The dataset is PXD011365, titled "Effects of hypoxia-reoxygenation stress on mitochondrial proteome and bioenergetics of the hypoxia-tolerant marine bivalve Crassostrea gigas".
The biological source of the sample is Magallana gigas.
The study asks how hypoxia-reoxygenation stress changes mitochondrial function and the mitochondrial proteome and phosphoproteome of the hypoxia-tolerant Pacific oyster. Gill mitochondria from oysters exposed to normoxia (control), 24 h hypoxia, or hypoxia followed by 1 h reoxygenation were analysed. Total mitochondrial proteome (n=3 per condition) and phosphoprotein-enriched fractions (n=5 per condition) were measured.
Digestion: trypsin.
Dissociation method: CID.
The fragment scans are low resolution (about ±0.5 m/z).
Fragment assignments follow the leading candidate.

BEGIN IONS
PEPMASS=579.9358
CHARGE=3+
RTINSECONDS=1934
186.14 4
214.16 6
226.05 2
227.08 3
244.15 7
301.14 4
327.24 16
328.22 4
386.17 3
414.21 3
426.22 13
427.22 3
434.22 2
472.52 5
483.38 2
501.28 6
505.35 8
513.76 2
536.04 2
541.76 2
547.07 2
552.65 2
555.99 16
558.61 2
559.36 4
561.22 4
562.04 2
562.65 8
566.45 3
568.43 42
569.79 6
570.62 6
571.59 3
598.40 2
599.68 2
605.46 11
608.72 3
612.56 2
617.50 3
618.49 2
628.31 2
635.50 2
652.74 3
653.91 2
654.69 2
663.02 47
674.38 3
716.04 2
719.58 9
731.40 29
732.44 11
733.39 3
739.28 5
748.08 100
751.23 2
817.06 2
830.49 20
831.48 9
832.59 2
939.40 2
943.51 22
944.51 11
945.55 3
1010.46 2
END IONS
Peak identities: 226.05 = b2-H2O, 227.08 = b2-NH3, 244.15 = b2, 301.14 = b3, 414.21 = b4, 434.22 = y3, 555.99 = y9^2+, 605.46 = y10^2+, 617.50 = b11^2+, 628.31 = b6, 663.02 = y11^2+, 719.58 = y12^2+, 748.08 = y13^2+
Ranked matches:
- DQGLDVTKDNM(ox)AMQR, probability 0.98
Calculated mass: 1736.7822 Da | Precursor mass error: +2.0 ppm | Bond coverage: 7 of 14 | Measured neutral mass: 1736.786 Da